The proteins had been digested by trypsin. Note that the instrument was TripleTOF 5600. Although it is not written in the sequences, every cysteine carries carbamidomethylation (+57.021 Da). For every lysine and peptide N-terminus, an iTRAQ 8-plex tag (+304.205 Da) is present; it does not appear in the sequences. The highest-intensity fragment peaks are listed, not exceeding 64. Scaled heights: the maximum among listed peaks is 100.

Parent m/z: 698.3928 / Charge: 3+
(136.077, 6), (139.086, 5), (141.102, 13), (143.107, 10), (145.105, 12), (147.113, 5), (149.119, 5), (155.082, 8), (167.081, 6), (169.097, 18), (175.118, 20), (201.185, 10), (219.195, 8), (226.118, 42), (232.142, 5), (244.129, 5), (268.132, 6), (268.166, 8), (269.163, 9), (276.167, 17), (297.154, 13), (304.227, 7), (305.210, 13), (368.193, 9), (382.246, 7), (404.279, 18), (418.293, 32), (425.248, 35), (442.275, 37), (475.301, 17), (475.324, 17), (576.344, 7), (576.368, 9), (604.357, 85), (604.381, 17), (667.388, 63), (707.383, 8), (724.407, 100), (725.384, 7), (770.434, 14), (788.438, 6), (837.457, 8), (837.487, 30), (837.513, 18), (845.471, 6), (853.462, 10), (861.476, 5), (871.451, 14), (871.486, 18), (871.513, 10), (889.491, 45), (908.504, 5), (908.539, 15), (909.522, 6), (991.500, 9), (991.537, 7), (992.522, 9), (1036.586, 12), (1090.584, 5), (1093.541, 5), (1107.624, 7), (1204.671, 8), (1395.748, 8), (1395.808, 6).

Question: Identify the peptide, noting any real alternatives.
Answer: LGEPSTPAGAALGPQPGLR (confidence 99%)

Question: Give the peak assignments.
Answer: 175.118 y(1) +R, 442.275 y(4) +PGL, 667.388 y(6) +PQ, 724.407 y(7) +G, 837.487 y(8) +L, 908.539 y(9) +A, 1036.586 y(11) +GA, 1107.624 y(12) +A, 1204.671 y(13) +P, 418.293 b(1) +L, 475.324 b(2) +G, 604.357 b(3) +E, 788.438 b(5) +PS, 889.491 b(6) +T, 425.248 y(4)-NH3, 707.383 y(7)-NH3, 1090.584 y(12)-NH3, 770.434 b(5)-H2O, 871.486 b(6)-H2O, 576.368 a(3), 141.102 internal PA-CO, 155.082 internal GP, 169.097 internal PA, 226.118 internal PQ, 268.166 internal LGP, 297.154 internal PAGA, 368.193 internal PAGAA, 305.210 whole tag